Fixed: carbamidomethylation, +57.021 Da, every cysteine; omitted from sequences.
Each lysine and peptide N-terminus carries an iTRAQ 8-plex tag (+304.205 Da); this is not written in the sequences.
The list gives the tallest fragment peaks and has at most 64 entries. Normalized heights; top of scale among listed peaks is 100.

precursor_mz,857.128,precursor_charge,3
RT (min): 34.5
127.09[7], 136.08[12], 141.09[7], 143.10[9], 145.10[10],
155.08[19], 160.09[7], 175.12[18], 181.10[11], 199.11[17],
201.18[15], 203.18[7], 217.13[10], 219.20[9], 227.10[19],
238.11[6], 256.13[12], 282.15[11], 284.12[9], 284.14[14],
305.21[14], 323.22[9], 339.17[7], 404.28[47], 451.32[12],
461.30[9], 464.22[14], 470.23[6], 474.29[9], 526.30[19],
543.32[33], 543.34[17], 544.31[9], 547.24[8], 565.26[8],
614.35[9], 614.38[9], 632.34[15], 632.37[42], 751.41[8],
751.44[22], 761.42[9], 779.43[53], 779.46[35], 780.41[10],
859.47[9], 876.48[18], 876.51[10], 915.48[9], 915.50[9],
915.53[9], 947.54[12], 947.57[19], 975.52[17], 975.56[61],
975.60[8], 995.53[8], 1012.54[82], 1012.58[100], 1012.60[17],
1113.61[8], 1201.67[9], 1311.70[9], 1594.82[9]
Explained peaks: 175.12 = y1 | 543.32 = y5 | 614.35 = y6 | 761.42 = y7 | 915.50 = y9 | 1012.54 = y10 | 1113.61 = y11 | 1311.70 = y13 | 1594.82 = y16 | 404.28 = b1 | 461.30 = b2 | 632.37 = b4 | 779.43 = b5 | 876.48 = b6 | 975.56 = b7 | 1201.67 = b9 | 526.30 = y5-NH3 | 995.53 = y10-NH3 | 859.47 = b6-NH3 | 751.44 = a5 | 947.57 = a7 | 127.09 = int(GP-CO) | 155.08 = int(GP) | 181.10 = int(PT-H2O) | 199.11 = int(PT) | 227.10 = int(PE) | 256.13 = int(GPT)
Possible identities:
* VGGNFPVPEGPTTPGPFAPGLTR, probability 99%
Chemical formula: C111[13C]7H181N30[15N]O33
Calculated monoisotopic mass: 2568.3643 Da
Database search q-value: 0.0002
Measured neutral mass: 2568.362 Da

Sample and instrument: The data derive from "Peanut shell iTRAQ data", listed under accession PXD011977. The sample comes from Arachis hypogaea. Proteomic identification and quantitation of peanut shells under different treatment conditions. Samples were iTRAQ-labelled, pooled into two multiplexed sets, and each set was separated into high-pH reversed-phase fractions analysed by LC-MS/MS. Conditions of this sample: run type: fraction series; material: shell; extract: high-pH reversed-phase peptide fraction; itraq channels: mixed treatment conditions. Digestion of the proteins employed trypsin. Data were collected on TripleTOF 5600.